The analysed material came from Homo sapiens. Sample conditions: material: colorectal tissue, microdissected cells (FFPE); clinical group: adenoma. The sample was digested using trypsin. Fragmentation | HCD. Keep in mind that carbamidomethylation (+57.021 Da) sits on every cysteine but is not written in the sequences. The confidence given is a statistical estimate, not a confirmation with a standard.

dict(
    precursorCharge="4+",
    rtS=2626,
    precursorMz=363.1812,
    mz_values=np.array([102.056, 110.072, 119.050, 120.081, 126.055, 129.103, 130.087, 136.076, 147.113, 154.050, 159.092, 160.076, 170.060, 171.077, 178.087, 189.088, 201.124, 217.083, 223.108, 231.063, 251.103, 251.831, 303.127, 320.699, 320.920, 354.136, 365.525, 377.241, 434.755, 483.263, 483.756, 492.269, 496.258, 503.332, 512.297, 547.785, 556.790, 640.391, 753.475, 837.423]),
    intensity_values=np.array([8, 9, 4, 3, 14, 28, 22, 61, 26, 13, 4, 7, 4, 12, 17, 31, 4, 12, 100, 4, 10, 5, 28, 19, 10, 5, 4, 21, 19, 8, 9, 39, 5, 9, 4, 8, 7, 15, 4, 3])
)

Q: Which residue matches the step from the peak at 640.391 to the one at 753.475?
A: Taking the difference yields 113.084, in agreement with leucine or isoleucine (L/I), residue mass 113.084.

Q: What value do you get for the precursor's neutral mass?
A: Applying (m/z − 1.00728) × 4 yields 1448.696 Da.

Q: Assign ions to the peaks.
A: y1 +K 147.113, y4 +RSI 503.332, y5 +H 640.391, y5(2+) 320.699, y6 +I 753.475, y6(2+) 377.241, y6(3+) 251.831, y7(2+) +D 434.755, y8(2+) +D 492.269, y9(2+) +E 556.790, b2 +SY 251.103, y1-H2O 129.103, y1-NH3 130.087, y8-H2O(2+) 483.263, y8-NH3(2+) 483.756, y9-H2O(2+) 547.785, a2 223.108, internal SE-CO 189.088, internal SI 201.124, internal SE 217.083, internal DD 231.063, imm E 102.056, imm H 110.072, imm Y 136.076

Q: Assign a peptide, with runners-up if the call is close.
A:
1. SYSEDDIHRSIK, 99%

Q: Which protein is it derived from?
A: YTH domain-containing family protein 1 (YTHDF1, Q9BYJ9), residues 396 to 407; the same sequence is also encoded elsewhere (other genes: 2).

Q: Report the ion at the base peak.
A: Identity of m/z 223.108: a2 - the first 2 residues (SY), charge 1+, minus CO.